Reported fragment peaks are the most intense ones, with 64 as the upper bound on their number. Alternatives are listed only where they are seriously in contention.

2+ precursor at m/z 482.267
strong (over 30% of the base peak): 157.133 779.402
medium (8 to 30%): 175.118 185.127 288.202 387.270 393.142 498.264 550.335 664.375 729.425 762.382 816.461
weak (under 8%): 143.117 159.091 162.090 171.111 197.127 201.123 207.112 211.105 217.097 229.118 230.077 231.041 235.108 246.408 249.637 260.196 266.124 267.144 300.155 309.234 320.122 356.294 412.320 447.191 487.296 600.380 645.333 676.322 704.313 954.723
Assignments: y1 175.118, y2 288.202, y3 387.270, y4 550.335, y5 664.375, y6 779.402, b2 185.127, b3 300.155, b6 676.322, y6-NH3 762.382, a2 157.133, int(LD-CO) 201.123, int(LD) 229.118, int(DN) 230.077, int(DNY) 393.142
Match: ALDNYVIR
Confidence in the match: confident, 99%
Mods: none | Formula: C43H70N12O13 | Intensity explained: 74% | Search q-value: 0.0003 | Taxon: Homo sapiens | Neutral mass: 962.519 Da | Termini: one end was not made by the enzyme

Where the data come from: Sampled organism(s): Homo sapiens. The sample: strain: HCT116; material: cells; treatment: doxorubicin and biotin; dose: doxorubicin 1 µM; biotin 50 µM; time: 24 h; medium: McCoy's 5A with dialyzed FBS; extract: streptavidin enrichment of biotinylated proteins. Digestion was done with trypsin. Tandem mass spectra were obtained on Q Exactive. Charge deconvolution was applied to those fragments whose charge was readable.